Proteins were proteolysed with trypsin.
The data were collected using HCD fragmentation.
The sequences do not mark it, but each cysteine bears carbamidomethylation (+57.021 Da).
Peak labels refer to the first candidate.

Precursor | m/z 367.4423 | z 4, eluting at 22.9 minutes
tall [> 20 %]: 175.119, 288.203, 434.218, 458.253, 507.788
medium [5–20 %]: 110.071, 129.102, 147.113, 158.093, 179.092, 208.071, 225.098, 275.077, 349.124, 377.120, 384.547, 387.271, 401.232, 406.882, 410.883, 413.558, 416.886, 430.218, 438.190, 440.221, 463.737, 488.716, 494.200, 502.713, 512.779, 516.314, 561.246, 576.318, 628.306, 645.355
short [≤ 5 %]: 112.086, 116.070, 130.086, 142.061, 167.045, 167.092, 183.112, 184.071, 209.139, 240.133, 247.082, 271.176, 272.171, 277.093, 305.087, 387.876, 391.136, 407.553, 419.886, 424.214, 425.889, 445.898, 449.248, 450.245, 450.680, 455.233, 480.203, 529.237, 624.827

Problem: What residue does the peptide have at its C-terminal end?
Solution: Arginine (R)

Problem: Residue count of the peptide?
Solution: Its length is 12 residues.

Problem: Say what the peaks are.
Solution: y1 (175.119) | y2 (288.203) | y3 (387.271) | y4 (516.314) | y5 (645.355) | y6^2 (401.232) | y7^2 (458.253) | y8^2 (507.788) | y9^2 (576.318) | y9^3 (384.547) | y10^3 (413.558) | y1-NH3 (158.093) | y2-NH3 (271.176) | y7-H2O^2 (449.248) | int. SH (225.098) | int. NREE (529.237) | imm H (110.071) | imm R-NH3 (112.086)

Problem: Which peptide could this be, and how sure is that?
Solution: NNSHVNREEVIR
Assignment confidence: 99%